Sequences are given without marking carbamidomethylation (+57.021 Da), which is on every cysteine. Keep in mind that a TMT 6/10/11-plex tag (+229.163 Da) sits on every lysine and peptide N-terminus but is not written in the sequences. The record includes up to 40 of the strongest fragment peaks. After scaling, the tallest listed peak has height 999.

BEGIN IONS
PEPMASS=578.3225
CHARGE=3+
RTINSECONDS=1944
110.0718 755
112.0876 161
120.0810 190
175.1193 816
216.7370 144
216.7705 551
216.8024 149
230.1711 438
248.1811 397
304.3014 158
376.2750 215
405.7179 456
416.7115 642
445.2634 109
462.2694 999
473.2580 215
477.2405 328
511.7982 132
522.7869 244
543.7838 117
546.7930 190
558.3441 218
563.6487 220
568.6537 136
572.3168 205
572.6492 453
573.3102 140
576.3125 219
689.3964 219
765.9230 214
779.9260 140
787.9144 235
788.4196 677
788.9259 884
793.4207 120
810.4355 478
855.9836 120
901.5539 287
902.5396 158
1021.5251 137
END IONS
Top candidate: SQIHDIVLVGGSTR + a sodium ion in place of a proton (+21.982 Da) (site open) (90%)
Precursor neutral mass: 1731.946 Da
Fragment annotation:
110.0718: imm. H
112.0876: imm. R-NH3
175.1193: y1
230.1711: tag ion
416.7115: b5++
445.2634: b2
473.2580: b6++
477.2405: y5
522.7869: b7++
558.3441: b3
572.3168: precursor-H2O+++
572.6492: precursor-NH3+++
576.3125: y6
689.3964: y7
779.9260: b13++
901.5539: y9
1021.5251: y10-NH3

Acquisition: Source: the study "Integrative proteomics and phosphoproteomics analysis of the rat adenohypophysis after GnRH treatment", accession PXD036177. This one is from Rattus norvegicus. Conditions of this sample: material: adenohypophysis; multiplexed conditions: negative control and GnRH (gonadorelin) treated. Proteins were proteolysed with trypsin. Run on Q Exactive HF, fragmented with HCD.